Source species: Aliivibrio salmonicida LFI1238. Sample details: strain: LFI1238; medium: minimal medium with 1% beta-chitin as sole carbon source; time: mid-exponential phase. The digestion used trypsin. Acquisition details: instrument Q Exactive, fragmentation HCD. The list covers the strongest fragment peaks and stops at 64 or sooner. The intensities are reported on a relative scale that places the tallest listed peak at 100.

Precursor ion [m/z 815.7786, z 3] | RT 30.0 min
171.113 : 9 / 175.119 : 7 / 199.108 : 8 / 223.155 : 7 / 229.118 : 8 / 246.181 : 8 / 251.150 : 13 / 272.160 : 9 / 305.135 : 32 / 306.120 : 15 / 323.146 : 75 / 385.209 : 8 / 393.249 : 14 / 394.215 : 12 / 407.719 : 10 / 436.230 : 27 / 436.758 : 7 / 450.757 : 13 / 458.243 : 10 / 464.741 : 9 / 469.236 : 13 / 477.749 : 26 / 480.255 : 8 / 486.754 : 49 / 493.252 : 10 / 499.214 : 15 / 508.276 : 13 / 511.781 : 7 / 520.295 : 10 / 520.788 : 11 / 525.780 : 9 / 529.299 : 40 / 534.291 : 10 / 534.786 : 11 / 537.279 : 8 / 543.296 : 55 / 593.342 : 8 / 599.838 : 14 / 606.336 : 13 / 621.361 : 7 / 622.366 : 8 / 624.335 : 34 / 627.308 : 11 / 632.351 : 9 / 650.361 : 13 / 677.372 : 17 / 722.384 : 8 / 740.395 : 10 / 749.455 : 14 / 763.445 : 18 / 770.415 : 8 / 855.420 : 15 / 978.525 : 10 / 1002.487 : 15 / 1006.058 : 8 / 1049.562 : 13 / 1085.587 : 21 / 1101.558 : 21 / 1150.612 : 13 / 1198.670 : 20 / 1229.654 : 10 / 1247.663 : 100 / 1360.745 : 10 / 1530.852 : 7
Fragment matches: 1247.663 [y11], 323.146 [b3], 543.296 [b11(2+)], 486.754 [b10(2+)], 624.335 [y11(2+)], 305.135 [b3-18], 436.230 [b4], 477.749 [b10-18(2+)], 1085.587 [b11], 1198.670 [b12], 677.372 [b7], 306.120 [b3-17], 499.214 [int. PTAND], 599.838 [b12(2+)], 749.455 [y6], 393.249 [y3], 606.336 [b6], 508.276 [y4], 1150.612 [y10], 251.150 [int. HL], 1049.562 [y9], 627.308 [int. PTANDK], 534.786 [b11-17(2+)], 458.243 [b9(2+)], 1229.654 [y11-18], 978.525 [y8], 1360.745 [y12], 407.719 [b8(2+)], 493.252 [b5], 534.291 [b11-18(2+)], 171.113 [int. LG], 272.160 [int. TGL], 246.181 [y2], 229.118 [int. ID], 199.108 [int. PT], 621.361 [y5], 223.155 [int. HL-28], 1530.852 [y14]
Candidates, best first: {"ANHLGLAHTGLLPTANDKIDFVK": 0.99}
Chemical formula: C110H177N31O32 | Calculated mass: 2444.3176 Da | Error: -1.5 ppm | Bond coverage: 18 of 22 | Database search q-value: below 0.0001 | Protein: NH(3)-dependent NAD(+) synthetase (nadE, B6ERM8) | Residues: 118-140